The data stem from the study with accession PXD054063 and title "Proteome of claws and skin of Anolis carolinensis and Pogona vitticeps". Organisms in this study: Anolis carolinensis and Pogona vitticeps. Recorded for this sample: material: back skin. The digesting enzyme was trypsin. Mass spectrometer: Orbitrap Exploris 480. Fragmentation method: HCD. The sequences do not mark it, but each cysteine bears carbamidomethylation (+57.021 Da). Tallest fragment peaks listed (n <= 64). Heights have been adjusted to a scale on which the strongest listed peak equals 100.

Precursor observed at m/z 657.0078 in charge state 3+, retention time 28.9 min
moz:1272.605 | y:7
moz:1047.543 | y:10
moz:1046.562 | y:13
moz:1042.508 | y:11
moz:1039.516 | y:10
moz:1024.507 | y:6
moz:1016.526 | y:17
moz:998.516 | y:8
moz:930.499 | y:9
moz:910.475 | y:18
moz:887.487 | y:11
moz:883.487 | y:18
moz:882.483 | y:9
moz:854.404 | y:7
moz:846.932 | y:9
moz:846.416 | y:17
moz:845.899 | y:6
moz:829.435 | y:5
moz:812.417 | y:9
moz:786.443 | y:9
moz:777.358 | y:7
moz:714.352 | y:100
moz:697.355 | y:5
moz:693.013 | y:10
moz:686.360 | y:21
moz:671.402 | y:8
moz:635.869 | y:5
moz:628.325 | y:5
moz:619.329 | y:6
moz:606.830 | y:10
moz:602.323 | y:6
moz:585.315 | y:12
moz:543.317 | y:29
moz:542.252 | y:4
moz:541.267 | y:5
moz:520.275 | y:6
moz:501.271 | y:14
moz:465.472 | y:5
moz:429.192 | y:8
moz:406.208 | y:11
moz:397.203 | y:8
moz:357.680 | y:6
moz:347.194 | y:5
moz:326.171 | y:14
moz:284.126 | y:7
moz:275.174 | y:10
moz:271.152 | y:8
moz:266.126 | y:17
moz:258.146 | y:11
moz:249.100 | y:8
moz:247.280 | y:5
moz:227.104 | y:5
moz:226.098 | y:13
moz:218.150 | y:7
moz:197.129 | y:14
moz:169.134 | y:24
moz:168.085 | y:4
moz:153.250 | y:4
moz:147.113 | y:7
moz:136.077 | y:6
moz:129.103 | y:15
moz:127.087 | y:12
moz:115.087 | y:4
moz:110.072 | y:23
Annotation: y1 = 147.113 | y2 = 218.150 | y3 = 347.194 | y5 = 543.317 | y7 = 829.435 | y8 = 930.499 | y11^2+ = 628.325 | b2 = 271.152 | b2^2+ = 136.077 | b6 = 585.315 | b7 = 714.352 | b7^2+ = 357.680 | b8^2+ = 406.208 | b9 = 910.475 | b10 = 1039.516 | y1-H2O = 129.103 | y7-NH3 = 812.417 | y9-NH3 = 1042.508 | y11-H2O^2+ = 619.329 | b8-H2O^2+ = 397.203 | a7 = 686.360 | a9 = 882.483 | internal VGT = 258.146 | internal GEP = 284.126 | internal EPV = 326.171
First choice: NRVGTGEPVETDK(+43.01)PVEAK, high, 85%
PTMs: carbamylation on K13
Formula: C82H137N25O31
Matched intensity: 48%
Bond coverage: 11 of 17
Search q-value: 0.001
From protein: Titin (TTN, A0ABM5EUM0)
Position in protein: 15240-15257
Observed mass: 1968.002 Da
Residues the ladder does not order: N1-R2, V3-G6, D12-K13, P14-V15